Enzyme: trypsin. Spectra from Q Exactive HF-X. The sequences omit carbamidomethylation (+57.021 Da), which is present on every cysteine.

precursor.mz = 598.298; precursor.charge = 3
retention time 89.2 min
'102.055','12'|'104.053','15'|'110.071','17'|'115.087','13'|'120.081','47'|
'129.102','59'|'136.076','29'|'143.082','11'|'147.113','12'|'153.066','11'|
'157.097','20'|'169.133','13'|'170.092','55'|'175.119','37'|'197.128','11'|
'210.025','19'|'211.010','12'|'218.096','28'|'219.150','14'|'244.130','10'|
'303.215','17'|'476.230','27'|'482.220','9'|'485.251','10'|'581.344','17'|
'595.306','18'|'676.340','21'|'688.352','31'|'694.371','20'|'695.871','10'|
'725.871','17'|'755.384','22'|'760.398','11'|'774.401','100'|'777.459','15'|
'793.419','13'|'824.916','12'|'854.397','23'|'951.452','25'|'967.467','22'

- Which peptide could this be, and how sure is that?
  NMPVIRDPDGNVYFR
Probability: 99%

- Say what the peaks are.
  104.053 immonium M
120.081 immonium F
136.076 immonium Y
169.133 int(PV-CO)
175.119 y1
197.128 int(PV)
218.096 a2
485.251 y3
581.344 int(PVIRD)
676.340 y11++
694.371 b6-NH3
725.871 y12++
755.384 y6
774.401 y13++
967.467 y8

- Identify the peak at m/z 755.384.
  The m/z 755.384 peak is y6, meaning the last 6 residues (GNVYFR), charge 1+.